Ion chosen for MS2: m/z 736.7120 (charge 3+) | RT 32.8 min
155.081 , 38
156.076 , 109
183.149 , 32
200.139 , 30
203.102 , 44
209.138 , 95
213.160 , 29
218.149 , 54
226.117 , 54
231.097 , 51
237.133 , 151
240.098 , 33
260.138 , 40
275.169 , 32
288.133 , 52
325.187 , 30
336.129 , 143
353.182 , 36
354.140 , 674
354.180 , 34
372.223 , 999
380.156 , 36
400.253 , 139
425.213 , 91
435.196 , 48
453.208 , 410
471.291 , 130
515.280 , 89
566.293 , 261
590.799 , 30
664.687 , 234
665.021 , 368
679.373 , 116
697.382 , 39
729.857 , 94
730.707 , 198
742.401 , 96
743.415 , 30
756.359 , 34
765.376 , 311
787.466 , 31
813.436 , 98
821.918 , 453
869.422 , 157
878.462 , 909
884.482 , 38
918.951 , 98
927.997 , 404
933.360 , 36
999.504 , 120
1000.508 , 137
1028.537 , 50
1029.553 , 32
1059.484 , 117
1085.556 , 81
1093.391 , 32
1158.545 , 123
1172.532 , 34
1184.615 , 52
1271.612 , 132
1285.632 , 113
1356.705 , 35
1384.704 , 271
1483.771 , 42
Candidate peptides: {"TDHVLIAC[Carbamidomethyl]GGRPSFPEVPGAK": "very strong"}
Modifications: carbamidomethylation on C8
Monoisotopic mass: 2207.1157 Da
Explained intensity: 74%
Protein: thioredoxin-disulfide reductase (NADPH) (NEZAVI_LOCUS10906, A0A9P0MR66)
Residues: 192-212
Taxon: Nezara viridula
Assignments:
y4: 372.223
y17++: 878.462
b3: 354.140
y16++: 821.918
b4: 453.208
y18++: 927.997
y19+++ M+1: 665.021
y15++: 765.376
b5: 566.293
y19+++: 664.687
precursor-H2O+++: 730.707
b16++: 869.422
HV internal: 237.133
b3-H2O: 336.129
y5: 471.291
b6: 679.373
b17++: 918.951
HV-CO internal: 209.138
y14++: 729.857
a4: 425.213
y2: 218.149
PGA internal: 226.117
y10: 1028.537
b4-H2O: 435.196
y7: 697.382
PG internal: 155.081
y3: 275.169
VPGA internal: 325.187
y2-H2O: 200.139
b11++: 590.799
VL internal: 213.160
Probable second peptide in the scan: QQIMSDDNC[Carbamidomethyl]LDAANIDGPVK (3+, m/z 735.34): y4 400.253, y5 515.280, y9 884.482, y10 999.504

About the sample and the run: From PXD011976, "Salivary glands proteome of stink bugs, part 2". Origin (species): Nezara viridula. Recorded for this sample: material: salivary glands; sex and stage: mature female; extract: soluble protein extract, trypsin digest. Digestion: trypsin. Data were collected on Q Exactive Plus.